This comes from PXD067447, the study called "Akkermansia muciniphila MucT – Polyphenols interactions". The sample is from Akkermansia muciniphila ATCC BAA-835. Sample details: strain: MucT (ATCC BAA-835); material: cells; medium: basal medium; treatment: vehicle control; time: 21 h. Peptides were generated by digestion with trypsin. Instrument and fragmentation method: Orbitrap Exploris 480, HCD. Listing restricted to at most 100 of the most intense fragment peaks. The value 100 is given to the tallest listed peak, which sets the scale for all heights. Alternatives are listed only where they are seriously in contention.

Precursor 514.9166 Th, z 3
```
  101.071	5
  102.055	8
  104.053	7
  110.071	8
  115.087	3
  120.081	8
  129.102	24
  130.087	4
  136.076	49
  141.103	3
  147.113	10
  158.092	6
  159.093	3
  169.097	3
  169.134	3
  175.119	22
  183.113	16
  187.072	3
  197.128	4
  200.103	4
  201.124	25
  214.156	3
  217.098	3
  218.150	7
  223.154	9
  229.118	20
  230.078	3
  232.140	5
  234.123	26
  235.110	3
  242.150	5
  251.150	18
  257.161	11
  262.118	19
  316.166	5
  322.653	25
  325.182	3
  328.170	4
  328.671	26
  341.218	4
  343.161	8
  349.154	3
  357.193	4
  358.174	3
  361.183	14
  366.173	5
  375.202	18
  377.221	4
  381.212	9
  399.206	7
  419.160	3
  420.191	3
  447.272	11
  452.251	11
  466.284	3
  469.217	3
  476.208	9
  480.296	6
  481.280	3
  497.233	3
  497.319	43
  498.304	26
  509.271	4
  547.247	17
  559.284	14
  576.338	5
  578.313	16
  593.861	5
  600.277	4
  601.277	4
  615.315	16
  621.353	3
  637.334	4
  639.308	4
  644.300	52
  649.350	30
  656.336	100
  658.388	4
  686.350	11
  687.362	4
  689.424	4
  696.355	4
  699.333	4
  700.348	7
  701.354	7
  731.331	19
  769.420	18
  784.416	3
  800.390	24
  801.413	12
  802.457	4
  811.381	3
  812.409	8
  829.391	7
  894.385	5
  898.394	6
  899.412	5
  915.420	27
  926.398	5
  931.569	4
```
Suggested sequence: HLPVMAYSPADEGR (0.50); or HIPVMAYSPADEGR (0.50)
Neutral mass: 1541.728 Da
Assigned peaks for the leading candidate:
644.300  y6
136.076  Imm-Y
649.350  b6
322.653  y6++
175.119  y1
731.331  y7
251.150  b2
547.247  y5
578.313  b5
361.183  y3
447.272  b4
223.154  a2
476.208  y4
812.409  b7
102.055  Imm-E
110.071  Imm-H
104.053  Imm-M
399.206  int PVMA
158.092  y1-NH3
366.173  y7++
232.140  y2
328.170  int PVM
784.416  a7
621.353  a6
Apparently also in the isolation window: NFLPPESAR (2+, m/z 515.77): b2 262.118, b3 375.202, y5 559.284, y6 656.336, y7 769.420